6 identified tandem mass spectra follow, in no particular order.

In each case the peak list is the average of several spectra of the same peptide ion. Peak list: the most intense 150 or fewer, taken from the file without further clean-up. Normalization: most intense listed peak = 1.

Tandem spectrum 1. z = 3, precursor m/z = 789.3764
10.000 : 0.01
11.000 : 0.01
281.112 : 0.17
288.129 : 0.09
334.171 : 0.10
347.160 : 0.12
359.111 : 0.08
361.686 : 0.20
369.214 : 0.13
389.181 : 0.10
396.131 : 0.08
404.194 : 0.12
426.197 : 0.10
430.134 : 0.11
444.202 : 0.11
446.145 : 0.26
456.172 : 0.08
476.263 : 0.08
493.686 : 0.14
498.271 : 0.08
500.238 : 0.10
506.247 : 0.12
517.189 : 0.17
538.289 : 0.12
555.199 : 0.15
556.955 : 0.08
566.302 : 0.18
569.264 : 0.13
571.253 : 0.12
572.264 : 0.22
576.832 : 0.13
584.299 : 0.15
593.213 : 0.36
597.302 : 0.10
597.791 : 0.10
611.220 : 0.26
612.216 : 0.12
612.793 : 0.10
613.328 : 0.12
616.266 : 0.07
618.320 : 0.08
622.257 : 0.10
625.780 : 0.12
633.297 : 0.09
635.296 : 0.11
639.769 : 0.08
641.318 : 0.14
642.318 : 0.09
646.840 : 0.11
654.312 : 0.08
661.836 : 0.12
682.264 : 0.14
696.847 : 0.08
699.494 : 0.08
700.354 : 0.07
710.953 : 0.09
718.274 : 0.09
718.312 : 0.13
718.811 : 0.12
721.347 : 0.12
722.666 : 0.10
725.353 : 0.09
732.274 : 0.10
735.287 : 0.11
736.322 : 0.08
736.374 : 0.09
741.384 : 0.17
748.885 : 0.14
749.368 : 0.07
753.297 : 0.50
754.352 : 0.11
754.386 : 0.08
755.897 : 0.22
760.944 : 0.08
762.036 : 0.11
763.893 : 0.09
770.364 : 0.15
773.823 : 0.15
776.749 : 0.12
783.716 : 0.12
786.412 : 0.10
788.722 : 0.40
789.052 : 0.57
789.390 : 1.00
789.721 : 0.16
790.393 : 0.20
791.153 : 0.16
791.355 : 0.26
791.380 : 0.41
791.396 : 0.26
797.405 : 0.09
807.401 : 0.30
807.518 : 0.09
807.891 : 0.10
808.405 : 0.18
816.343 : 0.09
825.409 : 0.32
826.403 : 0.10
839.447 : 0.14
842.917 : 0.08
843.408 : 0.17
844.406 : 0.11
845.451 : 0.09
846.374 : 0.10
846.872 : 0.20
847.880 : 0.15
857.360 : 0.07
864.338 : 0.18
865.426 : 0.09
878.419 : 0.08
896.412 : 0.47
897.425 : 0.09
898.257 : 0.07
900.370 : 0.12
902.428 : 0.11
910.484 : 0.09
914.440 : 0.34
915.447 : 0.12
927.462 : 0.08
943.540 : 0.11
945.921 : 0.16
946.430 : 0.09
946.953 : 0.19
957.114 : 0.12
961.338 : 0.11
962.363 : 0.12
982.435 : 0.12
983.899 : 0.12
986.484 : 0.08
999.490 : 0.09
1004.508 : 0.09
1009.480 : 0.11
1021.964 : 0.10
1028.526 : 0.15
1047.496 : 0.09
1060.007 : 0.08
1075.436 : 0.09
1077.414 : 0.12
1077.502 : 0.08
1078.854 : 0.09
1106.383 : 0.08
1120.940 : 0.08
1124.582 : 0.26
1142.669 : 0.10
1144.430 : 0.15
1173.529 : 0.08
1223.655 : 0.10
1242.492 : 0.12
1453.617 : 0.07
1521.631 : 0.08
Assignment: SSPLAQGTTAPIVDQFAASQDDF (99%)
Identified fragments: 281.11 [y2], 359.11 [internal QDD], 369.21 [internal SPLA], 396.13 [y3], 446.15 [internal SQDD], 566.30 [b6-H2O], 584.30 [b6], 593.21 [y5-H2O], 611.22 [y5], 612.22 [y5 iso1], 613.33 [a7], 641.32 [b7], 642.32 [b7 iso1], 682.26 [y6], 700.35 [internal PIVDQF], 725.35 [b8-NH3], 735.29 [y7-H2O], 753.30 [y7], 825.41 [b9-H2O], 826.40 [b9-H2O iso1], 843.41 [b9], 844.41 [b9 iso1], 900.37 [y8], 914.44 [b10], 915.45 [b10 iso1], 1124.58 [b12], 1223.66 [b13], 1242.49 [y11]

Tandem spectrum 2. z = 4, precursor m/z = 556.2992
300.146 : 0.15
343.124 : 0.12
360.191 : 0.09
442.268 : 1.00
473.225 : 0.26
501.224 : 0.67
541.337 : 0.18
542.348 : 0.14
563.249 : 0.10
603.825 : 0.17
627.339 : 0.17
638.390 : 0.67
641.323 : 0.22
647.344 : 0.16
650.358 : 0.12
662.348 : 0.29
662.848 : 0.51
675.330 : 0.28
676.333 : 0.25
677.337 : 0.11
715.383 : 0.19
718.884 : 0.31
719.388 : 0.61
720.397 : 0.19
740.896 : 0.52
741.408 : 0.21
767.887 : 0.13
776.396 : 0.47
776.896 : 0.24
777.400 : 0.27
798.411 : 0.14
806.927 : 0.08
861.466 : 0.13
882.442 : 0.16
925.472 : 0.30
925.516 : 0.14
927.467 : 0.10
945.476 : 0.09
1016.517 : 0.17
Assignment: SEGNIIQLTIHAFC[Carbamidomethyl]PVLGPR (90%)
Identified fragments: 442.27 [y4], 473.23 [a5], 501.22 [b5], 541.34 [y5], 603.83 [b11++], 638.39 [y6], 650.36 [y17+++], 740.90 [y13++], 741.41 [y13++ iso1], 798.41 [y7], 861.47 [y15++], 882.44 [b16-NH3++], 945.48 [y8], 1016.52 [y9]

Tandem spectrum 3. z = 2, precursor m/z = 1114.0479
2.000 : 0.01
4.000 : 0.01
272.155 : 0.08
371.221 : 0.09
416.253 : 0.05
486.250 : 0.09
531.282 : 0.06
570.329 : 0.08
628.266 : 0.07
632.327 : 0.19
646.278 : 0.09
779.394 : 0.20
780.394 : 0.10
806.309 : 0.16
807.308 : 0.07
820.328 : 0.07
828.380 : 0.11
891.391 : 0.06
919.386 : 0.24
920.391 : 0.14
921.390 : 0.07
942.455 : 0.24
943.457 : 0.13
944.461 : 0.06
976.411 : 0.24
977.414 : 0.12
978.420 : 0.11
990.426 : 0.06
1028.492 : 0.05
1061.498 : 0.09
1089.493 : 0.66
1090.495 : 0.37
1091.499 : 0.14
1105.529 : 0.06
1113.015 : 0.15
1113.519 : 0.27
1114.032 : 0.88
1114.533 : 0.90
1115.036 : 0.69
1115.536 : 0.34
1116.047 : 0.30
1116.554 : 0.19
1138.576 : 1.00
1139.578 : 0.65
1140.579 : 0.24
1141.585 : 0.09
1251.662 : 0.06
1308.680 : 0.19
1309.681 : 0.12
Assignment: TAVVDC[Carbamidomethyl]C[Carbamidomethyl]IGIPVYFTDLQR (99%)
Identified fragments: 272.16 [b3], 371.22 [b4], 416.25 [y3], 486.25 [b5], 531.28 [y4], 628.27 [b6-H2O], 632.33 [y5], 646.28 [b6], 779.39 [y6], 780.39 [y6 iso1], 806.31 [b7], 807.31 [b7 iso1], 891.39 [a8], 919.39 [b8], 920.39 [b8 iso1], 921.39 [b8 iso2], 942.46 [y7], 943.46 [y7 iso1], 944.46 [y7 iso2], 976.41 [b9], 977.41 [b9 iso1], 978.42 [b9 iso2], 1061.50 [a10], 1089.49 [b10], 1090.50 [b10 iso1], 1091.50 [b10 iso2], 1105.53 [precursor-NH3++], 1114.03 [precursor++], 1114.53 [precursor++ iso1], 1115.04 [precursor++ iso2], 1115.54 [precursor++ iso3], 1138.58 [y9], 1139.58 [y9 iso1], 1140.58 [y9 iso2], 1141.59 [y9 iso3], 1251.66 [y10], 1308.68 [y11], 1309.68 [y11 iso1]

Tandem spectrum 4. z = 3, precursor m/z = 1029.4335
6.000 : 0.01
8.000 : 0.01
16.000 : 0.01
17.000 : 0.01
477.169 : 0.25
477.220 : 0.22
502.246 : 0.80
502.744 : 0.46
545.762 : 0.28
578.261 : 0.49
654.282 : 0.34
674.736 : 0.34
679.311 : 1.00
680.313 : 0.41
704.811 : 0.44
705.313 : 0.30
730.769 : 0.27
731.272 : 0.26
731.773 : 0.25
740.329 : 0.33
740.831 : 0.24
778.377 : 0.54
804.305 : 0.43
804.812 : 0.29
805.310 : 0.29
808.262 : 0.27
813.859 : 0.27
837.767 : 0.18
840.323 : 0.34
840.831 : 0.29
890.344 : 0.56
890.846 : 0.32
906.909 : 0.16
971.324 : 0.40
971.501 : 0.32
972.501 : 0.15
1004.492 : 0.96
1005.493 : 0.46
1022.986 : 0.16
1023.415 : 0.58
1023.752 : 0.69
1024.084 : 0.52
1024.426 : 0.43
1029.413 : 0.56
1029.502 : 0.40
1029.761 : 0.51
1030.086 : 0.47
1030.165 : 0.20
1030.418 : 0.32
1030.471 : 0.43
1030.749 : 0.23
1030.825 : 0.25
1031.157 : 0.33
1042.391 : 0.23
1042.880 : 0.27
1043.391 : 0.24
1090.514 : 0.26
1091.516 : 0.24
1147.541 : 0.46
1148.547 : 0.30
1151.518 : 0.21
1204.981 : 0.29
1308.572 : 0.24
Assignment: TC[Carbamidomethyl]C[Carbamidomethyl]GSGGGAYNFDLFATC[Carbamidomethyl]GSPQVTTAC[Carbamidomethyl]AR (90%)
Identified fragments: 477.22 [y4], 502.25 [y9++], 502.74 [y9++ iso1], 545.76 [y10++], 578.26 [y5], 654.28 [y12++], 679.31 [y6], 680.31 [y6 iso1], 704.81 [y13++], 705.31 [y13++ iso1], 740.33 [y14++], 740.83 [y14++ iso1], 778.38 [y7], 808.26 [b9], 813.86 [y15++], 971.32 [b10], 1023.42 [precursor-H2O+++], 1023.75 [precursor-H2O+++ iso1], 1024.08 [precursor-H2O+++ iso2], 1024.43 [precursor-H2O+++ iso3], 1029.41 [precursor+++], 1029.76 [precursor+++ iso1], 1030.09 [precursor+++ iso2], 1030.42 [precursor+++ iso3], 1090.51 [y10], 1091.52 [y10 iso1], 1147.54 [y11], 1148.55 [y11 iso1]

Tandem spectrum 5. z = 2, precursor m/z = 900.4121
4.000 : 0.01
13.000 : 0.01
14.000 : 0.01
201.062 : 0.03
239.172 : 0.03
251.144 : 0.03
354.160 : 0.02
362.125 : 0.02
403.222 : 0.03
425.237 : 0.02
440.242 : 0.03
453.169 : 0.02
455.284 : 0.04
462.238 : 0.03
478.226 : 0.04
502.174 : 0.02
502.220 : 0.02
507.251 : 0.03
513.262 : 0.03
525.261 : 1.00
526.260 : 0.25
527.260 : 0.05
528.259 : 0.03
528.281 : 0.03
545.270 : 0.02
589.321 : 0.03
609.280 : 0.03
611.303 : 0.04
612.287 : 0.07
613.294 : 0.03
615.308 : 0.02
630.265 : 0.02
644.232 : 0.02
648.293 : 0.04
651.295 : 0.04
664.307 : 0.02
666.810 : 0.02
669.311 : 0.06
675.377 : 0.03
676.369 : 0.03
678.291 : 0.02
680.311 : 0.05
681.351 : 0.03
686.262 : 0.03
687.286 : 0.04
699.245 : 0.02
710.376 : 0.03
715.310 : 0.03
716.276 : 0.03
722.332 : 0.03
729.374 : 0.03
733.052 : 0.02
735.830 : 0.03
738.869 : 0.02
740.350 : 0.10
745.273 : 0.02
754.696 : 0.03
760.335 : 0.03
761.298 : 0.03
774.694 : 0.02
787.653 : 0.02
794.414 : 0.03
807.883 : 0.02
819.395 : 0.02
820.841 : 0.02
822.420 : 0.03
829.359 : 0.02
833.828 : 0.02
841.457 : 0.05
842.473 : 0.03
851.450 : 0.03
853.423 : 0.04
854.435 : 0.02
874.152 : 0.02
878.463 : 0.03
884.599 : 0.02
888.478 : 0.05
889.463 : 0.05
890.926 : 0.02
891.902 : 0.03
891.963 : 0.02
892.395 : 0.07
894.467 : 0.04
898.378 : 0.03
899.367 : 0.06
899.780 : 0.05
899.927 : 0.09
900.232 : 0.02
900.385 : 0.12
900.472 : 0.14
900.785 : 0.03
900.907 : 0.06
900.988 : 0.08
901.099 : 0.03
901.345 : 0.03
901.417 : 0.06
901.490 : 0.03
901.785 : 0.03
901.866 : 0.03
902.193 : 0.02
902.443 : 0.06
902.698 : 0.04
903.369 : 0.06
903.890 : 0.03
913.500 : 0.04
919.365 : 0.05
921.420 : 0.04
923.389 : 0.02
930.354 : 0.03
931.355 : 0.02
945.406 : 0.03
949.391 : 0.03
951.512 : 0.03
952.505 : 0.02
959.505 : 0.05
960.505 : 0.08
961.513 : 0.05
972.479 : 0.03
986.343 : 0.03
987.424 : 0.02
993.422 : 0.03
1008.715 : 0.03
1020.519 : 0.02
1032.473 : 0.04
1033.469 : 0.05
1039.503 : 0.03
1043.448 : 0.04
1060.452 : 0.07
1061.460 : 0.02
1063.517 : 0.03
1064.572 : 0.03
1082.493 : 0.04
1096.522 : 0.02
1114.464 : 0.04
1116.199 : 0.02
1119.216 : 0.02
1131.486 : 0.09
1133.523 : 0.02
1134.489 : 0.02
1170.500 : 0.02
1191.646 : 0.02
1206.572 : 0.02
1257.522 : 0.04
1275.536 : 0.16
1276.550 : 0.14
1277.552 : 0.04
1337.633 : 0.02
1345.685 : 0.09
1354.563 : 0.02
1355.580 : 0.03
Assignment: QGSGGMWGWLAGSPPPSQ (90%)
Identified fragments: 507.25 [y5-H2O], 525.26 [y5], 526.26 [y5 iso1], 527.26 [y5 iso2], 528.26 [y5 iso3], 612.29 [y6], 613.29 [y6 iso1], 651.30 [y7-H2O], 669.31 [y7], 686.26 [b7-H2O], 722.33 [y8-H2O], 740.35 [y8], 761.30 [b8], 853.42 [y9], 854.44 [y9 iso1], 900.39 [precursor++], 930.35 [b9-NH3], 931.36 [b9-NH3 iso1], 1039.50 [y10], 1060.45 [b10], 1061.46 [b10 iso1], 1096.52 [y11], 1114.46 [b11-NH3], 1131.49 [b11], 1170.50 [b12-H2O], 1257.52 [b13-H2O], 1275.54 [b13], 1276.55 [b13 iso1], 1277.55 [b13 iso2], 1354.56 [b14-H2O], 1355.58 [b14-NH3]

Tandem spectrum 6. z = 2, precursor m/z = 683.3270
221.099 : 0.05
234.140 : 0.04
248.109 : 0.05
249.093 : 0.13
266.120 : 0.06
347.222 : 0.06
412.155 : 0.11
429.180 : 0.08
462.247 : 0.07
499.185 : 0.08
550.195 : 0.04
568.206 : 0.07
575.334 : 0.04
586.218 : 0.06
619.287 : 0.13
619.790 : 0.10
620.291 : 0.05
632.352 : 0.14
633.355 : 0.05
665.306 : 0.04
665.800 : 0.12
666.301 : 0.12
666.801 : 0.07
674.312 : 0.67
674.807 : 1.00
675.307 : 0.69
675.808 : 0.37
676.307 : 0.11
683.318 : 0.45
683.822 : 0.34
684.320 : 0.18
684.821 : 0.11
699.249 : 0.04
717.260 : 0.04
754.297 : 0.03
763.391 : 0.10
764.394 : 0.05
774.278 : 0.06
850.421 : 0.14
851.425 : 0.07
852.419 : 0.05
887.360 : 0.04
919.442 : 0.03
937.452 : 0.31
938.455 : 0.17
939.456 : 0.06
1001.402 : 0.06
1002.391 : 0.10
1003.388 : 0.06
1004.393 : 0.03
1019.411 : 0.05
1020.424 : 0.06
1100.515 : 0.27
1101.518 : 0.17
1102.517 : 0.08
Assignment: QHYSSMGLDLSK (99%)
Identified fragments: 234.14 [y2], 248.11 [b2-H2O], 249.09 [b2-NH3], 266.12 [b2], 347.22 [y3], 412.16 [b3-NH3], 429.18 [b3], 462.25 [y4], 499.19 [b4-NH3], 575.33 [y5], 586.22 [b5-NH3], 619.29 [y11++], 619.79 [y11++ iso1], 620.29 [y11++ iso2], 632.35 [y6], 633.36 [y6 iso1], 674.31 [precursor-H2O++], 674.81 [precursor-NH3++], 675.31 [precursor-NH3++ iso1], 675.81 [precursor-NH3++ iso2], 676.31 [precursor-NH3++ iso3], 683.32 [precursor++], 683.82 [precursor++ iso1], 684.32 [precursor++ iso2], 684.82 [precursor++ iso3], 717.26 [b6-NH3], 763.39 [y7], 764.39 [y7 iso1], 774.28 [b7-NH3], 850.42 [y8], 851.43 [y8 iso1], 852.42 [y8 iso2], 887.36 [b8-NH3], 919.44 [y9-H2O], 937.45 [y9], 938.46 [y9 iso1], 939.46 [y9 iso2], 1001.40 [b9-H2O], 1002.39 [b9-NH3], 1003.39 [b9-NH3 iso1], 1004.39 [b9-NH3 iso2], 1019.41 [b9], 1100.52 [y10], 1101.52 [y10 iso1], 1102.52 [y10 iso2]

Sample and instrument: The material is from Zea mays. Fragmentation technique: CID.